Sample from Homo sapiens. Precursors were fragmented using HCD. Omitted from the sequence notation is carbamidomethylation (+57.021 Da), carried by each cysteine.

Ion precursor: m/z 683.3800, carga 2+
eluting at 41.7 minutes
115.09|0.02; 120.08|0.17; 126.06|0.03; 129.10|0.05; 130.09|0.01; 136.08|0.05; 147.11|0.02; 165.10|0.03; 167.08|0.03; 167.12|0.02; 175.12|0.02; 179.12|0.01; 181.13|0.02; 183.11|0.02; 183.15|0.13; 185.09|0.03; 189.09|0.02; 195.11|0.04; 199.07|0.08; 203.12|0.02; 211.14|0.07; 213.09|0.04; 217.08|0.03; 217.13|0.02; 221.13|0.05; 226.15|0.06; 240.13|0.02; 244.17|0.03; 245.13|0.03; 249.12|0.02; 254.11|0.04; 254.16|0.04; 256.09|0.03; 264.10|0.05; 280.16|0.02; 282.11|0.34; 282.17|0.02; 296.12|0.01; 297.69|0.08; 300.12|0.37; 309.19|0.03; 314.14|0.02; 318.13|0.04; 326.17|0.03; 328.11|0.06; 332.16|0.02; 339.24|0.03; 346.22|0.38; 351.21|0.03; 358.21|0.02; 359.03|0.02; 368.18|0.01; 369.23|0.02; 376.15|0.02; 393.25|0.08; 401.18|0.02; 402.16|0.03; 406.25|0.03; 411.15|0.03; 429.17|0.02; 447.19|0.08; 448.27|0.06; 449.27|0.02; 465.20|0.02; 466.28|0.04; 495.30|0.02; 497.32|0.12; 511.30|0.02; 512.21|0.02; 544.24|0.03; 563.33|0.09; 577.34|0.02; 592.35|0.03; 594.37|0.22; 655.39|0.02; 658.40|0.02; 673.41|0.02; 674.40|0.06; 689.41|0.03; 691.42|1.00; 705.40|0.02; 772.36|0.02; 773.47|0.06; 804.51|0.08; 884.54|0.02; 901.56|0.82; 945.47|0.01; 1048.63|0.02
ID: DTTFPLPPPRPK [high]
PTMs: none | Matched intensity: 70% | Backbone bonds with an ion: 9 of 11 | Order not shown by the fragments: D1-T2, P9-R10
Marked peaks: 147.11: y1, 244.17: y2, 497.32: y4, 594.37: y5, 691.42: y6, 346.22: y6^2+, 804.51: y7, 901.56: y8, 1048.63: y9, 217.08: b2, 318.13: b3, 465.20: b4, 129.10: y1-H2O, 130.09: y1-NH3, 226.15: y2-H2O, 577.34: y5-NH3, 674.40: y6-NH3, 884.54: y8-NH3, 199.07: b2-H2O, 300.12: b3-H2O, 447.19: b4-H2O, 544.24: b5-H2O, 189.09: a2, 167.12: int PP-CO, 183.15: int PL-CO, 195.11: int PP, 211.14: int PL, 217.13: int FP-CO, 221.13: int TF-CO, 245.13: int FP, 249.12: int TF, 254.16: int PR, 351.21: int PPR, 358.21: int FPL, 448.27: int PPPR, 658.40: int PLPPPR, 120.08: immonium F